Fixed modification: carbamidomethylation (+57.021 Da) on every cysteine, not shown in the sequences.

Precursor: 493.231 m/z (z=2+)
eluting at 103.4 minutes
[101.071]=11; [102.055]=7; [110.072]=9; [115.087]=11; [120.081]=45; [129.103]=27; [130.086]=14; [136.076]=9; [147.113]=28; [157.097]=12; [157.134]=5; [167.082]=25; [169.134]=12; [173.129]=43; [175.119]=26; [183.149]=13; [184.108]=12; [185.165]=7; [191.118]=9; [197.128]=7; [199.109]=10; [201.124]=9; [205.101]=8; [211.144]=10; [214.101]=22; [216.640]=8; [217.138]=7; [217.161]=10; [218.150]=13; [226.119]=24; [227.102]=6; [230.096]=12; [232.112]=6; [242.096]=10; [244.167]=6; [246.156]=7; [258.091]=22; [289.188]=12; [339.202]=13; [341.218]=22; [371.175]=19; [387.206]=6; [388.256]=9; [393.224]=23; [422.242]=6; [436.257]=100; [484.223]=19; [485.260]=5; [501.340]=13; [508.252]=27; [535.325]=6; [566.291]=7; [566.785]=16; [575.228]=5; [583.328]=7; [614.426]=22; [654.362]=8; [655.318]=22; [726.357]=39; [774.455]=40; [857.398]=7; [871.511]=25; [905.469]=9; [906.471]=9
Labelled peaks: 101.071 [a1], 120.081 [immonium F], 175.119 [y1], 232.112 [a2], 242.096 [b2-H2O], 246.156 [y2], 393.224 [y3], 484.223 [precursor-H2O^2], 508.252 [y4], 575.228 [b5-H2O], 655.318 [y5], 726.357 [y6], 857.398 [y7]
Interpretation: QMAFDFAR - 99%
Formula: C44H64N12O12S
Matched intensity: 24%
Backbone bonds with an ion: 7 of 7
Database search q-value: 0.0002
Organism: Homo sapiens
Precursor neutral mass: 984.447 Da
Stretches of unproven order: none
Probably co-isolated: IPCLIVAAK, 2+, precursor 492.80. Ions: 147.113 [y1], 211.144 [b2], 218.150 [y2], 289.188 [y3], 371.175 [b3], 388.256 [y4], 501.340 [y5], 614.426 [y6], 774.455 [y7], 871.511 [y8]

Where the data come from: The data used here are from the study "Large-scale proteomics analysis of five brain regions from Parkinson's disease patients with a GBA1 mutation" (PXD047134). Sample species: Homo sapiens. The sample: material: brain tissue; clinical group: idiopathic Parkinson's disease. Peptides were generated by digestion with trypsin. Peptides were fragmented with HCD and the spectra were recorded on Q Exactive HF.